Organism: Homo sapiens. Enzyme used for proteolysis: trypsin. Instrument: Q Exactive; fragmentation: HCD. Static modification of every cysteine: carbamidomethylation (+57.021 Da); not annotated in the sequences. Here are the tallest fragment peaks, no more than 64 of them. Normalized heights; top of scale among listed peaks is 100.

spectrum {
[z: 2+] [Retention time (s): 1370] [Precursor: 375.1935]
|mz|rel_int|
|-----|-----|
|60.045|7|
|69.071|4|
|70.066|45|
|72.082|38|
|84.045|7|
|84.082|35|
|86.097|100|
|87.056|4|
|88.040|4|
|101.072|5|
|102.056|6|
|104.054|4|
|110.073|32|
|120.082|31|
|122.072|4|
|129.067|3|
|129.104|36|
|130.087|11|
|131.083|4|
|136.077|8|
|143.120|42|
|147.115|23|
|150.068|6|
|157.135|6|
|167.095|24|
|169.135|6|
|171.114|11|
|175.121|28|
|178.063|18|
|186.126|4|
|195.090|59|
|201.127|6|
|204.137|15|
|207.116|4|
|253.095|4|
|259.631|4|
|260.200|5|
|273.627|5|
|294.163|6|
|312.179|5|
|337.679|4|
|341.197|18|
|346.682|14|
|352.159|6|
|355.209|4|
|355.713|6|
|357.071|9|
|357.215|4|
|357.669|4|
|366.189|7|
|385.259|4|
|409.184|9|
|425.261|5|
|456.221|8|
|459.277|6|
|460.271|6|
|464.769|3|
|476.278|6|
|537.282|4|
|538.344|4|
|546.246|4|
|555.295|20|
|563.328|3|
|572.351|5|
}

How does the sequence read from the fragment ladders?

The precursor ion at m/z 375.1935 carries charge 2+, so its neutral mass is 748.372 Da.

y-ion series, C-terminus onward, starting at 19.018 (water plus a proton):
y1 147.115: +128.097 = K
y2 204.137: +57.022 = G
y3 341.197: +137.060 = H
y4 456.221: +115.024 = D
y5 555.295: +99.074 = V
Delta mass, final y ion to intact peptide (MH+): 194.08 = a gap (could be G + H, in either order)

b series from the N-terminal end, starting value H+ (1.007):
b2 195.090: +194.083 = a gap (could be G + H, in either order)
b3 294.163: +99.073 = V
b4 409.184: +115.021 = D
b5 546.246: +137.062 = H
Difference between MH+ less water and the last b ion: 185.12 = a gap (could be G + K, in either order)

Putting the steps together: [194.083 Da]VDHGK. This is not a full sequence.

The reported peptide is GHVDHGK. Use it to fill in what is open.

GH accounts for the 194.083 gap (calc. 194.080).
Peptide mass: 748.362 Da (calculated).

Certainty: confident, 99%
Peak identities: 72.08 imm V; 84.08 imm K-NH3; 88.04 imm D; 110.07 imm H; 129.10 y1-H2O; 130.09 y1-NH3; 147.12 y1; 167.10 a2; 186.13 y2-H2O; 195.09 b2; 204.14 y2; 273.63 b5^2; 294.16 b3; 337.68 y6-H2O^2; 341.20 y3; 346.68 y6^2; 366.19 parent-H2O^2; 409.18 b4; 456.22 y4; 537.28 y5-H2O; 546.25 b5; 555.30 y5